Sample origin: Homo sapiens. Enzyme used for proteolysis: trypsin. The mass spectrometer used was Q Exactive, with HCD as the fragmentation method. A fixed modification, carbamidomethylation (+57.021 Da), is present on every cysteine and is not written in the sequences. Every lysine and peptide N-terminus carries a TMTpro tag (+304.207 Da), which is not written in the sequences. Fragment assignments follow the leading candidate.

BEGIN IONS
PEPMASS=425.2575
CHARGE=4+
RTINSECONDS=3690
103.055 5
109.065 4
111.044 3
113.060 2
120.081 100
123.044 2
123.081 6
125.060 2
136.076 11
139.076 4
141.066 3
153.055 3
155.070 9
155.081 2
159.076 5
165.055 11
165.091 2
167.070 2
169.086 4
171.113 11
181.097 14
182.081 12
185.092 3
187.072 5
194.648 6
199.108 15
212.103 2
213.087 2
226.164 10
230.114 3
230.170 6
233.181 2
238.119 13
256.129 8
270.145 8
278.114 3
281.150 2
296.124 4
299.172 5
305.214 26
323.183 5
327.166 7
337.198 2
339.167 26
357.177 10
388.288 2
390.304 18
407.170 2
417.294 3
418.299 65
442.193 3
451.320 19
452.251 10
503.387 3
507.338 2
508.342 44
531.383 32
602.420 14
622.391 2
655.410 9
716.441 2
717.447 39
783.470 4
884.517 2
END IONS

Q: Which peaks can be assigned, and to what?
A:
- imm(F), 120.081
- TG-H2O internal, 141.066
- TG internal, 159.076
- PT-CO internal, 171.113
- PT-H2O internal, 181.097
- DP-CO internal, 185.092
- AD internal, 187.072
- PT internal, 199.108
- TGA-H2O internal, 212.103
- DP internal, 213.087
- y1++, 226.164
- TGA internal, 230.114
- PTG-H2O internal, 238.119
- PTG internal, 256.129
- cleaved tag, 305.214
- PTGA internal, 327.166
- a1, 390.304
- b1, 418.299
- y1, 451.320
- a2, 503.387
- y2, 508.342
- b2, 531.383
- b3, 602.420
- y3, 655.410
- b4, 717.447
- y5, 783.470
- y6, 884.517

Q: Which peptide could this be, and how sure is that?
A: LLADPTGAFGK [0.99]

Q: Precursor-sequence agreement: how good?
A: Error 0.0 ppm vs. calculated m/z 425.2575.

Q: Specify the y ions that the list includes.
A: y1, y2, y3, y5 and y6.

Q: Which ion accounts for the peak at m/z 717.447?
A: At m/z 717.447 the ion is b4, which denotes the first 4 residues (LLAD), charge 1+.

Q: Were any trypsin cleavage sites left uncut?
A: It has none.